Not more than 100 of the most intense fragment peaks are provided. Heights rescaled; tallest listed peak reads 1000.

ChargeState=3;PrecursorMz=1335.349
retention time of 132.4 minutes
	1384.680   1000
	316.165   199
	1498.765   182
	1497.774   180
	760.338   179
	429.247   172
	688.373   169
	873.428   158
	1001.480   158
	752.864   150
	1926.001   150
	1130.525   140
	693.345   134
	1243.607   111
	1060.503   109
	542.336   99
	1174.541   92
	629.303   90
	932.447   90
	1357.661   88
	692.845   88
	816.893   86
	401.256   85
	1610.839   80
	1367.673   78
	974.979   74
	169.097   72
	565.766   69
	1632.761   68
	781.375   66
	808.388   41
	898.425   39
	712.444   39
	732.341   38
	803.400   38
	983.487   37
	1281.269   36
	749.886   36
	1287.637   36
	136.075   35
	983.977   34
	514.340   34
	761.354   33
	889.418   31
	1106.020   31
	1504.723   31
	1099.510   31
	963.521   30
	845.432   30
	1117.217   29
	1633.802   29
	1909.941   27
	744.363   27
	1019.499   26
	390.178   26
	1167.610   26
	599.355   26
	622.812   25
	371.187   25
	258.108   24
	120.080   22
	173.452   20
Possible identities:
- RNSEAAMLQELNFGAYLGLPAFLLPLNQEDNTNLAR, 0.99
Modified residues: none; Intensity explained: 89%; Bond coverage: 22 of 35; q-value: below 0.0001; Protein: Protein arginine N-methyltransferase 5 (PRMT5, O14744); Protein's organism: Homo sapiens; Observed mass: 4003.025 Da; Order not fixed by the main ion series: R1-A6, L17-G18, P20-F22, N31-R36
Annotated peaks: 1384.680 y12+, 316.165 int. PAF, 1498.765 y13+ isotope, 1497.774 y13+, 760.338 b7+, 429.247 int. LPAF, 688.373 y6+, 873.428 b8+, 1001.480 b9+, 752.864 b13++, 1926.001 y17+, 1130.525 b10+, 693.345 y12++ isotope, 1243.607 b11+, 1060.503 y9+, 542.336 int. PAFLL, 1174.541 y10+, 629.303 b6+, 932.447 y8+, 1357.661 b12+, 692.845 y12++, 816.893 b15++, 1610.839 y14+, 1367.673 y12-NH3+, 974.979 b18-NH3++, 169.097 int. PA, 565.766 b10++, 1632.761 b15+, 781.375 b14++, 808.388 b15-NH3++, 898.425 b16++, 732.341 a7+, 803.400 y7+, 983.487 b18++, 1287.637 y11+, 136.075 imm(Y), 889.418 b16-H2O++, 1504.723 b13+, 963.521 y17++, 845.432 a8+, 744.363 b13-NH3++, 390.178 int. NFGA, 258.108 int. QE, 120.080 imm(F)

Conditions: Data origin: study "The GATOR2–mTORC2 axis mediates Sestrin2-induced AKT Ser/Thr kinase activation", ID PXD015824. The sample is from Homo sapiens. Sample details: strain: HepG2; material: cell lysate; extract: anti-Flag pull-down; time: 24 h after adenovirus. Proteins were proteolysed with trypsin. MS/MS on Orbitrap Fusion, fragmentation by HCD.